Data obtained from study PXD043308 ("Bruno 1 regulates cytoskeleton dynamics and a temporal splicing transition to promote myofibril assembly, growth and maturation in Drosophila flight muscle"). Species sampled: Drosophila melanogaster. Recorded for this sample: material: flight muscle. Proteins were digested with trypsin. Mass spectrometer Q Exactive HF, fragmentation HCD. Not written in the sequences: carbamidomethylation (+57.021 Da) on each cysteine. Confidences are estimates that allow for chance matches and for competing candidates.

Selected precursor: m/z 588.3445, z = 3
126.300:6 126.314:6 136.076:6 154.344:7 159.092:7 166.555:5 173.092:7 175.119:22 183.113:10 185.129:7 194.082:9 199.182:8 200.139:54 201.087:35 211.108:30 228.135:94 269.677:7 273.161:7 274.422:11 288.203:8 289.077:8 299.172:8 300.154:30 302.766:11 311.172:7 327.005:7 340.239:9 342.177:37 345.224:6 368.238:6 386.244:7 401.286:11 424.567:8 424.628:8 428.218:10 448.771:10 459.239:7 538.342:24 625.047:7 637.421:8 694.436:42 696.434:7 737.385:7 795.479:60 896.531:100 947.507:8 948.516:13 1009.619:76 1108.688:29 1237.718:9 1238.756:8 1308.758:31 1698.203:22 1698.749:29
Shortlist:
1) VQNIAEVLTTGVHILR 0.99
Mods: none
Chemical formula: C78H135N23O23
Precursor error: +0.9 ppm
Matched intensity: 73%
Cleavages seen: 14 of 15
Source protein: Tyrosine--tRNA ligase, mitochondrial (TyrRS-m, Q9W107)
Species: Drosophila melanogaster
Measured neutral mass: 1762.012 Da
Stretches of unproven order: V1-Q2
Explained peaks: 173.092: internal-AE-CO, 175.119: y1, 185.129: internal-IA, 200.139: a2, 201.087: internal-AE, 211.108: b2-NH3, 228.135: b2, 269.677: y4²⁺, 288.203: y2, 299.172: internal-NIA, 300.154: internal-AEV, 342.177: b3, 401.286: y3, 448.771: y8²⁺, 538.342: y4, 637.421: y5, 694.436: y6, 737.385: b7-NH3, 795.479: y7, 896.531: y8, 1009.619: y9, 1108.688: y10, 1237.718: y11, 1308.758: y12